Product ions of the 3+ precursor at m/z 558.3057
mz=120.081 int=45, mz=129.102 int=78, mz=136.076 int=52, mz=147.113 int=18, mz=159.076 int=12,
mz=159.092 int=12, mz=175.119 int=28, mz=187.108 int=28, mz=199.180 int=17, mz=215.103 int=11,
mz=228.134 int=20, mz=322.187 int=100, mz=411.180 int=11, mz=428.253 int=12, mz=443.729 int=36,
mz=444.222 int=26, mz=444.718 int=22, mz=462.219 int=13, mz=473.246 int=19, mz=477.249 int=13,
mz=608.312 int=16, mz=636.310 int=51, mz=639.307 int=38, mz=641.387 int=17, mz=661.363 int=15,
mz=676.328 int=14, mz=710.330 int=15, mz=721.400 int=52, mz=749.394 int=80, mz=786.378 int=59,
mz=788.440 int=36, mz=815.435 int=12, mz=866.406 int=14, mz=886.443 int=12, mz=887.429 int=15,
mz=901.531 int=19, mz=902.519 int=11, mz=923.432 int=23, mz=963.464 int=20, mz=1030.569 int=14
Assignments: y1+ 147.113, y4+ 428.253, y7+ 788.440, y8+ 901.531, y9+ 1030.569, b2+ 228.134, y1-H2O+ 129.102, immonium F 120.081
Assignment: VQSTVQEIFGRPPSK - 90%
Formula: C74H121N21O23 | Monoisotopic mass: 1671.8944 Da | Intensity explained: 22% | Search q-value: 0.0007
Another precursor seems to contribute: RASSAYIHFTTDFR [z=3] - y1+ 175.119, y2+ 322.187, b5+ 473.246, b6+ 636.310, y5+ 639.307, b7+ 749.394, y6+ 786.378, y7+ 923.432

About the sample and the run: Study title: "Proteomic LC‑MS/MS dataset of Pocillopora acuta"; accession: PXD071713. Sample species: Pocillopora acuta. Conditions of this sample: material: whole larvae (pool of 10); time: planula larva. The proteins were cleaved with trypsin. The measurements used Q Exactive HF as the mass spectrometer and HCD for fragmentation.